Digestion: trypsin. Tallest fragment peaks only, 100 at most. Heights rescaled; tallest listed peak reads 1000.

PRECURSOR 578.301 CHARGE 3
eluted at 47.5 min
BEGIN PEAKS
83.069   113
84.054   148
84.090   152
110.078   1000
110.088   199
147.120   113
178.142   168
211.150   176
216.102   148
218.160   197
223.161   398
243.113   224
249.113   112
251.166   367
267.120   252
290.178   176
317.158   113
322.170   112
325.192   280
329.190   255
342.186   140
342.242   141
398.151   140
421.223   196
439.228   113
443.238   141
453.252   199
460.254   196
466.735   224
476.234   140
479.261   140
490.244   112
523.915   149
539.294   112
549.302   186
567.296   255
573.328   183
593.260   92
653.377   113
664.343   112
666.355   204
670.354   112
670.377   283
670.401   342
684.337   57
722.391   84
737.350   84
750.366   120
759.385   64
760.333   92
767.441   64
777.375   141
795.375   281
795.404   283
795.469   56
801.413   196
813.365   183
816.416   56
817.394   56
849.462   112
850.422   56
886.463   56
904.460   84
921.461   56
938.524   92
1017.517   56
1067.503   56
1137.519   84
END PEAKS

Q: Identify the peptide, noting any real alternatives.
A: HLTSQVEHMPLNQAK
Conf.: 0.99

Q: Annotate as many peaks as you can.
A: {"342.186": "int MPL", "398.151": "int EHM", "421.223": "b4-H2O", "439.228": "b4", "460.254": "y4", "466.735": "b8^2", "539.294": "a5", "567.296": "b5", "573.328": "y5", "666.355": "b6", "670.377": "y6", "777.375": "b7-H2O", "795.404": "b7", "801.413": "y7", "921.461": "y8-NH3"}

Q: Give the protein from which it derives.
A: Alanine--tRNA ligase (alaS, Q9ZJY5, Helicobacter pylori), residues 613 to 627.

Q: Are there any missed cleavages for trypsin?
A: None were missed.

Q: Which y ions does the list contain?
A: y4, y5, y6 and y7.